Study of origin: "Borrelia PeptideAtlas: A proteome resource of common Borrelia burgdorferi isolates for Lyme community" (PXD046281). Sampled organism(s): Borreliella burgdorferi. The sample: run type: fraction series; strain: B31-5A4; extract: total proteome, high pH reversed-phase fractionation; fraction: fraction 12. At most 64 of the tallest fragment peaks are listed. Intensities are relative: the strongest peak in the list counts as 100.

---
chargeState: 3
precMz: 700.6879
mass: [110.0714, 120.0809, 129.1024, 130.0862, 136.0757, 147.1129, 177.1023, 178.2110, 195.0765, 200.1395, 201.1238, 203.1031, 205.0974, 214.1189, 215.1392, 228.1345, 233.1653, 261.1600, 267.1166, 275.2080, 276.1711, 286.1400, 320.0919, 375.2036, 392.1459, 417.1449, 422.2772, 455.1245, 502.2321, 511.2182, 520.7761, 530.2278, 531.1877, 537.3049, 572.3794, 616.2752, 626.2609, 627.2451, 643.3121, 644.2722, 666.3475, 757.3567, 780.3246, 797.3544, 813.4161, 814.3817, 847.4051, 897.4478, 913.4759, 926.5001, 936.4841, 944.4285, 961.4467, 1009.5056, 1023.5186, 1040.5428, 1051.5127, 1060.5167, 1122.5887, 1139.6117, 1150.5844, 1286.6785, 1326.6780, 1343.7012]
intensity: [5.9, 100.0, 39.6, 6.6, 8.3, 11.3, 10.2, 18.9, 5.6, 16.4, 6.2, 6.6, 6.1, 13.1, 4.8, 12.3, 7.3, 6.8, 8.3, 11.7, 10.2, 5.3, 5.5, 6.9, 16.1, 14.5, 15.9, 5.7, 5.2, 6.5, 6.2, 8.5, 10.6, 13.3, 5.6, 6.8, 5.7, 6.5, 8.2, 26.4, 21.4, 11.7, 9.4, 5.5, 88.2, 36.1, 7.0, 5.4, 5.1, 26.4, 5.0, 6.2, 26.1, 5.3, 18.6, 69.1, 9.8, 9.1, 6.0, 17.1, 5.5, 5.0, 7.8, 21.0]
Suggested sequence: NPM(ox)GDLIGFVNIFEDFKK
Match confidence: high, 99%
Other contenders: nothing close
Calculated mass: 2099.0398 Da | Backbone bonds with an ion: 13 of 17 | Observed mass: 2099.042 Da | Order not shown by the fragments: N1-D5
Peak identities: 147.1129 (y1 +K), 275.2080 (y2 +K), 422.2772 (y3 +F), 537.3049 (y4 +D), 666.3475 (y5 +E), 813.4161 (y6 +F), 926.5001 (y7 +I), 1040.5428 (y8 +N), 520.7761 (y8++), 1139.6117 (y9 +V), 1286.6785 (y10 +F), 1343.7012 (y11 +G), 531.1877 (b5), 644.2722 (b6 +L), 757.3567 (b7 +I), 814.3817 (b8 +G), 961.4467 (b9 +F), 1060.5167 (b10 +V), 129.1024 (y1-H2O), 130.0862 (y1-NH3), 1023.5186 (y8-NH3), 1122.5887 (y9-NH3), 1326.6780 (y11-NH3), 195.0765 (b2-NH3), 626.2609 (b6-H2O), 627.2451 (b6-NH3), 797.3544 (b8-NH3), 897.4478 (b9-CH4SO), 944.4285 (b9-NH3), 616.2752 (a6), 177.1023 (internal GF-CO), 200.1395 (internal NI-CO), 205.0974 (internal GF), 214.1189 (internal VN), 228.1345 (internal NI), 233.1653 (internal IF-CO), 261.1600 (internal IF), 276.1711 (internal FK), 286.1400 (internal GDL), 320.0919 (internal M(ox)GD), 375.2036 (internal NIF), 392.1459 (internal FED), 417.1449 (internal PM(ox)GD), 530.2278 (internal PM(ox)GDL), 643.3121 (internal PM(ox)GDLI), 120.0809 (imm. F)